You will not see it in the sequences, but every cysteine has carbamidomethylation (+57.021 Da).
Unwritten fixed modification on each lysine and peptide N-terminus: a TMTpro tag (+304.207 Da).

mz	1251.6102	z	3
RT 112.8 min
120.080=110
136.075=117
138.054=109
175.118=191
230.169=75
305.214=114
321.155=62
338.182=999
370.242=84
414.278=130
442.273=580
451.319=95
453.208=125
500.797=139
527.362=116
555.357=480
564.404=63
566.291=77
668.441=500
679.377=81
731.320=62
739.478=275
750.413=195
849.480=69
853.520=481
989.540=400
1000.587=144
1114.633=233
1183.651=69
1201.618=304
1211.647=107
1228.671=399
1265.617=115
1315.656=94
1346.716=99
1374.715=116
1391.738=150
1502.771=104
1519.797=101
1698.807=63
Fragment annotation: 175.118 (y_1+); 338.182 (y_2+); 453.208 (y_3+); 566.291 (y_4+); 679.377 (y_5+); 750.413 (y_6+); 849.480 (y_7+); 1265.617 (y_11+); 442.273 (b_1+); 555.357 (b_2+); 668.441 (b_3+); 739.478 (b_4+); 370.242 (b_4++); 853.520 (b_5+); 1000.587 (b_6+); 500.797 (b_6++); 1114.633 (b_7+); 1228.671 (b_8+); 1391.738 (b_9+); 1519.797 (b_10+); 321.155 (y_2-NH3+); 989.540 (y_9-CH4SO+); 1201.618 (y_11-CH4SO+); 1315.656 (y_12-CH4SO+); 1211.647 (b_8-NH3+); 1374.715 (b_9-NH3+); 1502.771 (b_10-NH3+); 414.278 (a_1+); 527.362 (a_2+); 120.080 (imm(F)); 136.075 (imm(Y)); 305.214 (whole tag)
Candidates, best first:
1) HILANFNNYQFFIGENM[Oxidation]NPDGM[Oxidation]VALLDYR (confident, 99%)
Formula: C163[13C]7H251N41[15N]2O49S2
Theoretical neutral mass: 3751.8088 Da
Mass error: -0.0 ppm
Matched intensity: 92%
From protein: Translationally-controlled tumor protein (Tpt1, P63028)
Protein's organism: Mus musculus
Stretches of unproven order: F11-N18, P19-M22

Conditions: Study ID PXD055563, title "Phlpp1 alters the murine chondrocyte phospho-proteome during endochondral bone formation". The sample under study is from Mus musculus. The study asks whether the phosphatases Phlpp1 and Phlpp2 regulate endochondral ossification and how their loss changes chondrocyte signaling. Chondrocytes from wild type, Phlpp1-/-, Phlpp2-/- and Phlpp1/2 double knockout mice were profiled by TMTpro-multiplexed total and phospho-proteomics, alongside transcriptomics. The sample: material: chondrocytes; extract: total protein (unenriched); fraction: 01. Cleavage enzyme: trypsin. For these measurements the instrument was Orbitrap Fusion Lumos.